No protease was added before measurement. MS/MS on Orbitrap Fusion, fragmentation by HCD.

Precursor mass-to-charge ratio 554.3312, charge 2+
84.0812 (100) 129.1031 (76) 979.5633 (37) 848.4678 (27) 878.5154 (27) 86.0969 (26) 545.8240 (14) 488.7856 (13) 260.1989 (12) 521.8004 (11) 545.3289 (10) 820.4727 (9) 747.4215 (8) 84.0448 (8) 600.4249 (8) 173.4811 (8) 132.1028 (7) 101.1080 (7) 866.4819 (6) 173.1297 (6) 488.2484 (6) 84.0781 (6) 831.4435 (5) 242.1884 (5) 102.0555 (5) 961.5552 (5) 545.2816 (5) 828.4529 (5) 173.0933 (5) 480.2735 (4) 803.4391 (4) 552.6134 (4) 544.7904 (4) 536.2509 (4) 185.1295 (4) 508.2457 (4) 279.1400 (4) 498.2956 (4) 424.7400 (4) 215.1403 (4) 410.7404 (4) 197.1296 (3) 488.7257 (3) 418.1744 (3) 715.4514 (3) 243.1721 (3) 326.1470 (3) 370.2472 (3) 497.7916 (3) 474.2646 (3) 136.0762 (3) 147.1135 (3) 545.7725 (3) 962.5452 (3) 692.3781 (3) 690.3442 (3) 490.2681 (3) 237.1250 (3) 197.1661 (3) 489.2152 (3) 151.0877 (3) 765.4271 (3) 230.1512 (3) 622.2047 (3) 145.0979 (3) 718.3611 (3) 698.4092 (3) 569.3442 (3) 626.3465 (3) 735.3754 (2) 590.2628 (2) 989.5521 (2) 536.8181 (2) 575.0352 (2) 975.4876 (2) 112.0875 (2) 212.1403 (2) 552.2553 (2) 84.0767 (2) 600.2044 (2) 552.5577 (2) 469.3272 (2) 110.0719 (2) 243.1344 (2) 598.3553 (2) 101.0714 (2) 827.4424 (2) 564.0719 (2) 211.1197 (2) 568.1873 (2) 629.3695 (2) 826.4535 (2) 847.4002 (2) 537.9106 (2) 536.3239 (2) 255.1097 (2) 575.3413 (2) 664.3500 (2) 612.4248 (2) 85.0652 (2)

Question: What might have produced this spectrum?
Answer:
1. KTYDRAIKL [0.99]

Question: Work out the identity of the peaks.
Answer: 132.10 y1 +L, 260.20 y2 +K, 600.42 y5 +RAI, 715.45 y6 +D, 878.52 y7 +Y, 979.56 y8 +T, 230.15 b2 +KT, 508.25 b4 +YD, 664.35 b5 +R, 848.47 b7 +AI, 424.74 b7++, 488.79 b8++ +K, 242.19 y2-H2O, 243.17 y2-NH3, 961.56 y8-H2O, 962.55 y8-NH3, 212.14 b2-H2O, 718.36 b6-NH3, 831.44 b7-NH3, 480.27 b8-NH3++, 101.11 a1, 820.47 a7, 545.33 prec-H2O++, 545.82 prec-NH3++, 469.33 internal RAIK, 536.25 internal TYDR, 84.08 Imm-K-NH3, 86.10 Imm-L/I, 112.09 Imm-R-NH3, 136.08 Imm-Y